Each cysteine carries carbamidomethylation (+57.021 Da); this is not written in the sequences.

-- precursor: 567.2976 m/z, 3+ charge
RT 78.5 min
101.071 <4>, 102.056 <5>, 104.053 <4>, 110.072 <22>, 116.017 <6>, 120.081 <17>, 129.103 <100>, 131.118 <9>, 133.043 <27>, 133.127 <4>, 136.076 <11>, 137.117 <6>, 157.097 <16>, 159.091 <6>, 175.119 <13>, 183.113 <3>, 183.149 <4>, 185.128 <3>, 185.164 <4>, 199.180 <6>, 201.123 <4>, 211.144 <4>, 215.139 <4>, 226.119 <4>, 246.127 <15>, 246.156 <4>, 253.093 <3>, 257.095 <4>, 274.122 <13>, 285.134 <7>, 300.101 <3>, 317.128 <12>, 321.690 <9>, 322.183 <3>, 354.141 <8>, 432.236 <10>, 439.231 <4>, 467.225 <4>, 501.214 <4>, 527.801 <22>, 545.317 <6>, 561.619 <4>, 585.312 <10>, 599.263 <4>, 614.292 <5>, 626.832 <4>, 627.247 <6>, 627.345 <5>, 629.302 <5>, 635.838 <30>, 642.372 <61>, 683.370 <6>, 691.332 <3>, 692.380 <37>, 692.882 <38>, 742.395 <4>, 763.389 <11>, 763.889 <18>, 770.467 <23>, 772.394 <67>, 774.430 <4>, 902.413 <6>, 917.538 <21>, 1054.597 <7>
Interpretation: (+43.01)-ICLTDHFKPLWAR - confident
Formula: C78H118N22O19S; Calculated monoisotopic mass: 1698.8664 Da; Precursor mass error: +2.7 ppm; Matched intensity: 83%; Bond coverage: 12 of 12; Protein: Ubiquitin-fold modifier-conjugating enzyme 1 (UFC1, Q9Y3C8); Protein positions: 115-127; Order not fixed by the main ion series: none
Labelled peaks: a1 129.10, y12^2 772.39, y5 642.37, y11^2 iso1 692.88, y11^2 692.38, y10^2 635.84, imm(C(cam)) 133.04, y6 770.47, imm(H) 110.07, y8^2 527.80, y7 917.54, y12-NH3^2 763.89, imm(F) 120.08, b1 157.10, CL-CO internal 246.13, CL internal 274.12, y1 175.12, b2 317.13, b12^2 763.39, y9^2 585.31, y3 432.24, y5^2 321.69, TDH internal 354.14, HF internal 285.13, y8 1054.60, y4 545.32, imm(W) 159.09, y11-H2O^2 683.37, LT internal 215.14, y2 246.16, y10-H2O^2 626.83, LTDH internal 467.23, PL-CO internal 183.15, PL internal 211.14, p-NH3^3 561.62, DH internal 253.09

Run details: Organism: Homo sapiens. Experimental condition: extract: whole proteome; method: triplex SILAC (light/medium/heavy), basic reversed-phase fractionation, Q Exactive; silac mix: light DMSO, medium lenalidomide 1 uM, heavy lenalidomide 10 uM; fraction: 08. Proteins were subjected to digestion with trypsin. Fragmentation method: HCD.